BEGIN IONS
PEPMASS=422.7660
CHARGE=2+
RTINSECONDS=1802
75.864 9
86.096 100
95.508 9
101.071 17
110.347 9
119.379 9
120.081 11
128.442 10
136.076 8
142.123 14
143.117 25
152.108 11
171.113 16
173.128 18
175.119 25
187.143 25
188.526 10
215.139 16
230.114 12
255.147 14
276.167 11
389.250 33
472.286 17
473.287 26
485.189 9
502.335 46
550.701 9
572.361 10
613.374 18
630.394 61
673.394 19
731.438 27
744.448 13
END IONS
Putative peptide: LTQLLTR (prob. 50%); or ITQLITR (prob. 50%)
Peak identities for the first candidate: {"175.12": "y1 +R", "276.17": "y2 +T", "389.25": "y3 +L", "502.34": "y4 +L", "630.39": "y5 +Q", "731.44": "y6 +T", "215.14": "b2 +LT", "187.14": "a2", "230.11": "internal TQ", "86.10": "immonium L/I", "101.07": "immonium Q"}

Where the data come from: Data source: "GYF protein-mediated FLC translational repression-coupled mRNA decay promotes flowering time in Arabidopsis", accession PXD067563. The biological source of the sample is Arabidopsis thaliana. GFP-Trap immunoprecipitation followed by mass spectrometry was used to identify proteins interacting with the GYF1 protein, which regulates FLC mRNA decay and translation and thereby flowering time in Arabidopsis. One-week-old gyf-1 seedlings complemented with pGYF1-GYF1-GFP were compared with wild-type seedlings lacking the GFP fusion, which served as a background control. Sample conditions: material: seedlings; time: 1 week old; genotype: wild type; treatment: GFP-Trap pull-down; extract: GFP-Trap immunoprecipitate, on-bead digest. Cleaved with trypsin. Acquisition: HCD on Orbitrap Eclipse.